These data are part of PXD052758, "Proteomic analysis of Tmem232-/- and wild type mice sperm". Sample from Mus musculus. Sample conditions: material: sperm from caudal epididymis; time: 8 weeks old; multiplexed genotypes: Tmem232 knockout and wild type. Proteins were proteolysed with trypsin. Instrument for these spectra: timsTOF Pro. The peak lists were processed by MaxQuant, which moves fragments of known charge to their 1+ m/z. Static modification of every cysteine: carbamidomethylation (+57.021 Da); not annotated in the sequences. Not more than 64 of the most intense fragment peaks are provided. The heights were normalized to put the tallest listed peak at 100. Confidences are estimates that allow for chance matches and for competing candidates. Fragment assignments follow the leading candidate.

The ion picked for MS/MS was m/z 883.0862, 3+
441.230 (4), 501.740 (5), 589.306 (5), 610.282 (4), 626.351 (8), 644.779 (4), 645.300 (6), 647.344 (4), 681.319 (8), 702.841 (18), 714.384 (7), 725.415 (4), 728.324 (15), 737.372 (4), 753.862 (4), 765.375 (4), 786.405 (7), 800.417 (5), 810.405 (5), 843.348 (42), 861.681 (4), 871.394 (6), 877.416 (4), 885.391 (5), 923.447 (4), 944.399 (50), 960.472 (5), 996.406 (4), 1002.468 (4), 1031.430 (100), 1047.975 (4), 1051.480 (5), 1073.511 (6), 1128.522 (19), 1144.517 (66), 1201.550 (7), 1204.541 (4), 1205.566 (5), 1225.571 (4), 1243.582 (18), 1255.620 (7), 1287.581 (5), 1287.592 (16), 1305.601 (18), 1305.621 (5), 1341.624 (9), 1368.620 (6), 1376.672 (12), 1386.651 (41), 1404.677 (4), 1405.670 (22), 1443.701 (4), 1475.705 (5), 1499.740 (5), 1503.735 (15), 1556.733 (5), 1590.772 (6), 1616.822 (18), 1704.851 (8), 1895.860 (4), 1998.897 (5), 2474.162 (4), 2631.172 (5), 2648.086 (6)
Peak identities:
y6: 728.324
y7: 843.348
y8: 944.399
y9: 1031.430
y10: 1144.517
y11: 1243.582
y13: 1443.701
b6: 626.351
b8: 800.417
b10: 1002.468
b10(2+): 501.740
b11: 1073.511
b12: 1204.541
b13: 1305.601
b14: 1404.677
b14(2+): 702.841
b15: 1503.735
b16: 1616.822
b19(2+): 960.472
y11-H2O: 1225.571
y14-H2O: 1556.733
b13-H2O: 1287.592
b14-H2O: 1386.651
a14: 1376.672
p-NH3(3+): 877.416
Sequence: GKPTLESSSDAMTVVLSTDYAN[Ammonia-loss]SYK (70%)
Neutral mass: 2646.237 Da